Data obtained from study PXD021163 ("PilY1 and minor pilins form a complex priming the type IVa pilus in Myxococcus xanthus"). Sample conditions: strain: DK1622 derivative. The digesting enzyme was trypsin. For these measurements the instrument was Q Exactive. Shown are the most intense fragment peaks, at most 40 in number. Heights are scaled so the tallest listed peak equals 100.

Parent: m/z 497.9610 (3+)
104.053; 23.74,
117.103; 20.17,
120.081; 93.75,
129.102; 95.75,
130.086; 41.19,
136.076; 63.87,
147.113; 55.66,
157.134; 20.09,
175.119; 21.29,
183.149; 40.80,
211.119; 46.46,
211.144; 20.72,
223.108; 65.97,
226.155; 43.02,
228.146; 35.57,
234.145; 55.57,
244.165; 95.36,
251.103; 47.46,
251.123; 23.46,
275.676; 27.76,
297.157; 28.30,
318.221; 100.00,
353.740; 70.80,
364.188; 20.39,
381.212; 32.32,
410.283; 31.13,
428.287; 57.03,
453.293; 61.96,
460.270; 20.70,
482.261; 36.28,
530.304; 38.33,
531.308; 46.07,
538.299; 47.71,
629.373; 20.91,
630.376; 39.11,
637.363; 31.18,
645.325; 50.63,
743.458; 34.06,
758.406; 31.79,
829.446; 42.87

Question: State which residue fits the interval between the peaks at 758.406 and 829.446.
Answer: A difference of 71.040 is observed; it matches alanine (A), residue mass 71.037.

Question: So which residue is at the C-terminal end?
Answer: Lysine (K)

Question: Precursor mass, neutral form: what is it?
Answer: Mass (neutral) 1490.861 Da, computed as (m/z − 1.00728) × 3.

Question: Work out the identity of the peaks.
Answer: 129.102 -> y(1)-H2O; 120.081 -> imm. F; 136.076 -> imm. Y; 453.293 -> b(4); 147.113 -> y(1); 234.145 -> y(2); 645.325 -> y(5); 211.119 -> b(2)-NH3; 829.446 -> y(7); 130.086 -> y(1)-NH3; 482.261 -> y(4); 228.146 -> b(2); 381.212 -> y(3); 758.406 -> y(6); 275.676 -> b(5)²⁺; 364.188 -> y(3)-NH3

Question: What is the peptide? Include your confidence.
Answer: ARPKPLALYTFSK (confidence 0.99)

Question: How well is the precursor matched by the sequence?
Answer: Theoretical m/z 497.9609; mass error +0.2 ppm.

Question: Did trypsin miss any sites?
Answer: No missed sites.

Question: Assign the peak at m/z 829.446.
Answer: The ion y(7) gives the peak at m/z 829.446; it corresponds to the last 7 residues (ALYTFSK), charge 1+.